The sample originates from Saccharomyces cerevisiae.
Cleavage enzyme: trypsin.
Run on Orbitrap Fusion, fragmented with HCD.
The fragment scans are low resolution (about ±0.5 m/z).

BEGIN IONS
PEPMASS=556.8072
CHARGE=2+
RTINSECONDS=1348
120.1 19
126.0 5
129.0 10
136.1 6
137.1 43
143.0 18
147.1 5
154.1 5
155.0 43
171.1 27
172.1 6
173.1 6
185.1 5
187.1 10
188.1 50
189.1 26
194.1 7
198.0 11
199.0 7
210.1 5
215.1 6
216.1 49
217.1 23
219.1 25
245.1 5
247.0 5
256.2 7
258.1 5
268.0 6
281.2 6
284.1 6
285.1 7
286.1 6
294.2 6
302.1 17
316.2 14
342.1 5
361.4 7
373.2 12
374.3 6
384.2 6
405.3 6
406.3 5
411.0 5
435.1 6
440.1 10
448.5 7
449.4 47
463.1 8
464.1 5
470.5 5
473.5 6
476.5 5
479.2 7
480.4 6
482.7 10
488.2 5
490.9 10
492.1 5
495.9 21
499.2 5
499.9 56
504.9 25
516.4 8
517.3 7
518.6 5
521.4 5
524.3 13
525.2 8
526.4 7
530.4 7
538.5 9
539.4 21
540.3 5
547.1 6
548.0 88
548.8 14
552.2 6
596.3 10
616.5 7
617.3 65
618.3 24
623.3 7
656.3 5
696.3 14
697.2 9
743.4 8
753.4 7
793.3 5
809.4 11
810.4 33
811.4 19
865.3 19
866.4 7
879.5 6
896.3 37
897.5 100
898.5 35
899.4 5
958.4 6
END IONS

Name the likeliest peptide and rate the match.
NTSGK[+8.0142]PFAFK[+8.0142]
Est. probability: 99%

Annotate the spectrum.
y8 at 897.5; p-H2O^2+ at 548.0; y5 at 617.3; y9^2+ at 499.9; a2 at 188.1; b2 at 216.1; y8^2+ at 449.4; y1-H2O at 137.1; y1 at 155.0; y8 isotope at 898.5; y7 at 810.4; y5 isotope at 618.3; imm. F at 120.1; y2 at 302.1; y3 at 373.2; b2-H2O at 198.0; y9-H2O^2+ at 490.9; y6 at 753.4; b5-NH3 at 479.2; b9 at 958.4; y8-H2O at 879.5; y2-H2O at 284.1; b4-H2O at 342.1

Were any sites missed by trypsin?
Zero.

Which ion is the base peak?
m/z 897.5 = y8; the last 8 residues (SGKPFAFK), charge 1+.